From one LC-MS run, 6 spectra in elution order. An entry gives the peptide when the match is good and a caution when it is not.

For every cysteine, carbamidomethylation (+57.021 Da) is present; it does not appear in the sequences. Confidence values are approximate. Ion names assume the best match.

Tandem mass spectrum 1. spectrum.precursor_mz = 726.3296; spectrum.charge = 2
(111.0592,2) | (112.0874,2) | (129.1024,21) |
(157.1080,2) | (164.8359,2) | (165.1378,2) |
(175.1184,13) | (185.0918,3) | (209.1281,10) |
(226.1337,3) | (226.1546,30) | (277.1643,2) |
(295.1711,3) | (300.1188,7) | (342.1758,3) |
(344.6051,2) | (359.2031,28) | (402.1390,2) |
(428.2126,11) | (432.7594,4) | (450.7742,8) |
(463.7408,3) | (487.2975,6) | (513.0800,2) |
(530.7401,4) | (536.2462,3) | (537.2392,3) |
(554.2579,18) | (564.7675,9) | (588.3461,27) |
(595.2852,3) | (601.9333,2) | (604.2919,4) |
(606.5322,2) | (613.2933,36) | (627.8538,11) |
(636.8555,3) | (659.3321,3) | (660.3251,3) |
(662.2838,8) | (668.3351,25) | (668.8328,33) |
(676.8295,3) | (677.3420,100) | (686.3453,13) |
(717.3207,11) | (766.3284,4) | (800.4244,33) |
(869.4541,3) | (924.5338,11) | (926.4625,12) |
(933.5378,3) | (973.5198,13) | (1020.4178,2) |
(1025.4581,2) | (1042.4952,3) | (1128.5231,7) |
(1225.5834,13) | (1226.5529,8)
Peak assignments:
mz,ion
175.12,y1
359.20,y3
487.30,y4
588.35,y5
800.42,y7
662.28,y12++
226.15,b2
428.21,b4
157.11,y1-H2O
342.18,y3-NH3
686.35,y6-NH3
869.45,y8-H3PO4
926.46,y9-H3PO4
463.74,y9-H3PO4++
1128.52,y11-H3PO4
564.77,y11-H3PO4++
1225.58,y12-H3PO4
613.29,y12-H3PO4++
209.13,b2-NH3
554.26,b6-H3PO4
766.33,b8-H3PO4
677.34,p-H3PO4++
717.32,p-H2O++
185.09,internal PS
300.12,internal PSD
112.09,imm R-NH3
Ranked matches:
* KPSDGS[Phospho]PDTKPSR (99%)
Molecular formula: C56H95N18O25P | Protein: Proline-rich protein PRCC (PRCC, Q92733) | Neutral mass: 1450.645 Da

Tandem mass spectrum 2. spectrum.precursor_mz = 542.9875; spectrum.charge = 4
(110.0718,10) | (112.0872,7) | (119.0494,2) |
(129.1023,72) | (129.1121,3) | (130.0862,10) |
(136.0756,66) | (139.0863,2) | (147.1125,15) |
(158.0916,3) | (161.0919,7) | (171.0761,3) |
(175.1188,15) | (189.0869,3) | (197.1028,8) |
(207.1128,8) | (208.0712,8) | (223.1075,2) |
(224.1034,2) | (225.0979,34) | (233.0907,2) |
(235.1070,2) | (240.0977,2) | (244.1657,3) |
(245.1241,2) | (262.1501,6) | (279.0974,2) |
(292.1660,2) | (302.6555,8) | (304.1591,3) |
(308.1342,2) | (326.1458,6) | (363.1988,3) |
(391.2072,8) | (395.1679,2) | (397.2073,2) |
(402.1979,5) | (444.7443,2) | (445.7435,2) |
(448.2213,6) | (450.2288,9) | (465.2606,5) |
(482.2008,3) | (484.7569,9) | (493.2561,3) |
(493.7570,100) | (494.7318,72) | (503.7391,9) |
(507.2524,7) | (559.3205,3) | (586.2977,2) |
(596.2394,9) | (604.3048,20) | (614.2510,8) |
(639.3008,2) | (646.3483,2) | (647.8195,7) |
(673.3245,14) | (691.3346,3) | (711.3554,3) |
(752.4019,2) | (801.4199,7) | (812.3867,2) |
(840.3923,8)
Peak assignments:
mz,ion
175.12,y1
262.15,y2
363.20,y3
450.23,y4
507.25,y5
604.30,y6
302.66,y6++
639.30,y11++
225.10,b2
326.15,b3
614.25,b6
158.09,y1-NH3
245.12,y2-NH3
586.30,y6-H2O
673.32,y7-H3PO4
801.42,y8-H3PO4
465.26,y9-H3PO4++
647.82,y12-H3PO4++
308.13,b3-H2O
395.17,b4-H2O
482.20,b5-H2O
596.24,b6-H2O
197.10,a2
110.07,imm H
112.09,imm R-NH3
129.11,imm R
136.08,imm Y
Ranked matches:
* SHTSSNYDSYKKS[Phospho]PGSTSR (95%)
Molecular formula: C86H134N27O37P | Protein: Cyclin-dependent kinase 12 (CDK12, Q9NYV4) | Neutral mass: 2167.921 Da

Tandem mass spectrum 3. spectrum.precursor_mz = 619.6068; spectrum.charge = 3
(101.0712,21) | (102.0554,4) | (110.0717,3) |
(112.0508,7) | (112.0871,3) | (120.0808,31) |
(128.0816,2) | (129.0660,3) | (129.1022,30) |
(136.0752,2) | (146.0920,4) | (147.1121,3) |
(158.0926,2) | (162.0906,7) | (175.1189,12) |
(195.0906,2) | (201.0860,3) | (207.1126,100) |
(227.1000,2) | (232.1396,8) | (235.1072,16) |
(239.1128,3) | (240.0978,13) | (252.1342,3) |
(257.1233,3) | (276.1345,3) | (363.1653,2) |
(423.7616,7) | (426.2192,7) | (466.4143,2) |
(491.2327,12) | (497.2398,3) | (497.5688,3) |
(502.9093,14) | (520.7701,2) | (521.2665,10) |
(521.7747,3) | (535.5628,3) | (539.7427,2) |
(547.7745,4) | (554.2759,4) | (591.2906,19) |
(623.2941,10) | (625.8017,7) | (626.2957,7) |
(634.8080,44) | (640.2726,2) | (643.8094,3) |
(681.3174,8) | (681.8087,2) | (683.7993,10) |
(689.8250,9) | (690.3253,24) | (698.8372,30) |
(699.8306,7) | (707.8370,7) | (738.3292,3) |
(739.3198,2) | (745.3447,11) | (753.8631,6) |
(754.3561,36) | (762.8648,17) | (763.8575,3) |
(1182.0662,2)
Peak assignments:
mz,ion
175.12,y1
232.14,y2
426.22,y4
554.28,y5
640.27,y11++
683.80,y12++
235.11,b2
363.17,b3
158.09,y1-NH3
623.29,y6-H3PO4
738.33,y7-H3PO4
547.77,y10-H3PO4++
591.29,y11-H3PO4++
634.81,y12-H3PO4++
698.84,y13-H3PO4++
739.32,y13-NH3++
762.86,y14-H3PO4++
207.11,a2
257.12,internal QQ
276.13,internal FQ
101.07,imm Q
110.07,imm H
112.09,imm R-NH3
120.08,imm F
Ranked matches:
* SFQQSSLSRDS[Phospho]QGHGR (90%)
* SFQQSSLS[Phospho]RDSQGHGR (5%)
Too few site-determining ions to place the modification firmly.
Molecular formula: C71H114N27O30P | Protein: Matrin-3 (MATR3, P43243) | Neutral mass: 1855.799 Da

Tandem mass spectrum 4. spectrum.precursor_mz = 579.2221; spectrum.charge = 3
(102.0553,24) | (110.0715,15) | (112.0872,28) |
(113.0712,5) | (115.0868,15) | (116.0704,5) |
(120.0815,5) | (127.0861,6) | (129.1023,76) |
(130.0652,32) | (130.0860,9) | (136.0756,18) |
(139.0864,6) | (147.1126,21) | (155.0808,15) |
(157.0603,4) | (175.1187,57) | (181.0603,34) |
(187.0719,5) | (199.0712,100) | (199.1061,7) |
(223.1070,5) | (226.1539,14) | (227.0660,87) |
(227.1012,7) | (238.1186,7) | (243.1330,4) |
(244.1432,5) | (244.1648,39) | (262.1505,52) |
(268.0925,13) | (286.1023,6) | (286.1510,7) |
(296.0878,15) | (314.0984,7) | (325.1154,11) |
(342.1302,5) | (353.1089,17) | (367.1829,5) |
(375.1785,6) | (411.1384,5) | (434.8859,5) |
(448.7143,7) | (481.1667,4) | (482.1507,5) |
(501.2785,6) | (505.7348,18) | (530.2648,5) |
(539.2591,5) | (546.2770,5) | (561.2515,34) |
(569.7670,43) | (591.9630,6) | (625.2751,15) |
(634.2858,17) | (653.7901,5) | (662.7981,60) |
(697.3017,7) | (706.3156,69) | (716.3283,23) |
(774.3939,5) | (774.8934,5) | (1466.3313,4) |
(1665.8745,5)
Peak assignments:
mz,ion
175.12,y1
262.15,y2
367.18,y6++
448.71,y7++
505.73,y8++
569.77,y9++
634.29,y10++
662.80,y11++
706.32,y12++
244.14,y2-H2O
530.26,y4-NH3
716.33,y6-NH3
561.25,y9-NH3++
625.28,y10-H2O++
653.79,y11-H2O++
697.30,y12-H2O++
227.07,b2-H3PO4
314.10,b3-H3PO4
187.07,internal GE
286.15,internal ER
102.06,imm E
112.09,imm R-NH3
136.08,imm Y
Ranked matches:
* [Acetyl]-S[Phospho]DSGEQNYGERESR (95%)
Molecular formula: C64H99N22O33P | Protein: Transformer-2 protein homolog beta (TRA2B, P62995) | Neutral mass: 1734.644 Da

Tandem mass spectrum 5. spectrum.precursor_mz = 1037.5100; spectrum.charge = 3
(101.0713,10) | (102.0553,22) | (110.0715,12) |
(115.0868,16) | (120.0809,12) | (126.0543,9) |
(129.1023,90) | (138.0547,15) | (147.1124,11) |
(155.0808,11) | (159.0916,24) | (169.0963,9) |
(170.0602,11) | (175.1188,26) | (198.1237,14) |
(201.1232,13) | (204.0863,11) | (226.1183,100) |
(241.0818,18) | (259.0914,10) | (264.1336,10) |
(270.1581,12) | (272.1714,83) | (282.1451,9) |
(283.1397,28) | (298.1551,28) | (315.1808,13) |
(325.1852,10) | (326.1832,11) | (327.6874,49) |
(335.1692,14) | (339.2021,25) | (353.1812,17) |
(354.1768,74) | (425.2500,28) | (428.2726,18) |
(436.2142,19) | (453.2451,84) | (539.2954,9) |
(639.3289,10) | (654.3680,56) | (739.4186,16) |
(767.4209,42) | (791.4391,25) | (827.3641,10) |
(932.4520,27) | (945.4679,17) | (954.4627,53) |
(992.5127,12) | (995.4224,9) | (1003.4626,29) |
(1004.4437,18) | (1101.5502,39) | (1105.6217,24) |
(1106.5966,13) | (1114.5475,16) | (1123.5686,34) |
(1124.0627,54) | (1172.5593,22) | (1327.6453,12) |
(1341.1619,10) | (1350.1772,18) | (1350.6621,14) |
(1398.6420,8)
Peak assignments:
mz,ion
175.12,y1
272.17,y2
428.27,y3
654.37,y5
327.69,y5++
827.36,y14++
1003.46,y18++
1172.56,y21++
315.18,b2
767.42,b7
1105.62,b10
270.16,y4-H2O++
954.46,y18-H3PO4++
1123.57,y21-H3PO4++
298.16,b2-NH3
264.13,internal PPS-H2O
282.15,internal PPS
283.14,internal PQG
325.19,internal VPQ
339.20,internal PQL
353.18,internal PPSA
354.18,internal PQGA
453.25,internal PQGAV
101.07,imm Q
102.06,imm E
159.09,imm W
1124.06,y21-H3PO4++ iso1
Ranked matches:
* KWPQGAVPQLPPSAPATSEMTTT[Phospho]PERPR (60%)
* KWPQGAVPQLPPSAPATS[Phospho]EMTTTPERPR (10%)
* KWPQGAVPQLPPSAPATSEMT[Phospho]TTPERPR (5%)
* KWPQGAVPQLPPSAPAT[Phospho]SEMTTTPERPR (5%)
Too few site-determining ions to place the modification firmly.
Protein: Multifunctional protein CAD (CAD, P27708) | Neutral mass: 3109.508 Da

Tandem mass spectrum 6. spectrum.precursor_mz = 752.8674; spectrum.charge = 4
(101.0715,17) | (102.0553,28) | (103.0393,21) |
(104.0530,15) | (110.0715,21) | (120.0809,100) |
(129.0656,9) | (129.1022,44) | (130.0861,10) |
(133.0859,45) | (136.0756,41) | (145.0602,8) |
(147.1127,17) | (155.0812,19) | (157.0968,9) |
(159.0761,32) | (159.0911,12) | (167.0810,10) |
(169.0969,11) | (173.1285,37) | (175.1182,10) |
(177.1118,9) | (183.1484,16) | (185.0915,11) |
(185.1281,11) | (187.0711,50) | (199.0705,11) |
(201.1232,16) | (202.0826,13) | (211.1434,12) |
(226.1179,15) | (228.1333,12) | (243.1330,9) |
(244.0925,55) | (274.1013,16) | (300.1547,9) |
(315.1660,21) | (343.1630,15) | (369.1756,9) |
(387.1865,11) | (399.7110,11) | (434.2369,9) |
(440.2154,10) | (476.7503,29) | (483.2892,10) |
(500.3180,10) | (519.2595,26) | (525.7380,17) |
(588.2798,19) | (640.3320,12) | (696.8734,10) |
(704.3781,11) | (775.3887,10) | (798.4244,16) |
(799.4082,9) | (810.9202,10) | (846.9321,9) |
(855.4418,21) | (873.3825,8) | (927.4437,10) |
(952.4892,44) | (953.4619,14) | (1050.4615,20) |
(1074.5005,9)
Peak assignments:
mz,ion
147.11,y1
519.26,y5
1050.46,y10
525.74,y10++
187.07,b2
244.09,b3
343.16,b4
799.41,b9
927.44,b11
1074.50,b12
129.10,y1-H2O
130.09,y1-NH3
588.28,y6-H3PO4
798.42,y8-H3PO4
399.71,y8-H3PO4++
855.44,y9-H3PO4
952.49,y10-H3PO4
476.75,y10-H3PO4++
159.08,a2
315.17,a4
129.07,internal AG
145.06,internal SG
155.08,internal PG
157.10,internal GV
167.08,internal SP-H2O
173.13,internal LS-CO
183.15,internal PL-CO
185.09,internal SP
185.13,internal LA
201.12,internal LS
202.08,internal NS
211.14,internal PL
228.13,internal LN
243.13,internal EL
274.10,internal SGE
300.15,internal GEL
387.19,internal LSGE
101.07,imm Q
102.06,imm E
104.05,imm M
120.08,imm F
Ranked matches:
* DAGVGGLTQAGFLSGELALNSPGPLS[Phospho]PSGMK (90%)
Molecular formula: C127H207N34O46PS | Protein: Transcription factor E2-alpha (TCF3, P15923) | Neutral mass: 3007.440 Da

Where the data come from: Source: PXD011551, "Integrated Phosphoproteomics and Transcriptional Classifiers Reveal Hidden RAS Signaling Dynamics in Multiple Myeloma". The material is from Homo sapiens. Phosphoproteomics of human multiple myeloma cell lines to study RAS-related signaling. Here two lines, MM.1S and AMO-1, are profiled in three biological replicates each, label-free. Enzymatic digestion was performed using trypsin. Note that the data were acquired on Q Exactive Plus with HCD fragmentation.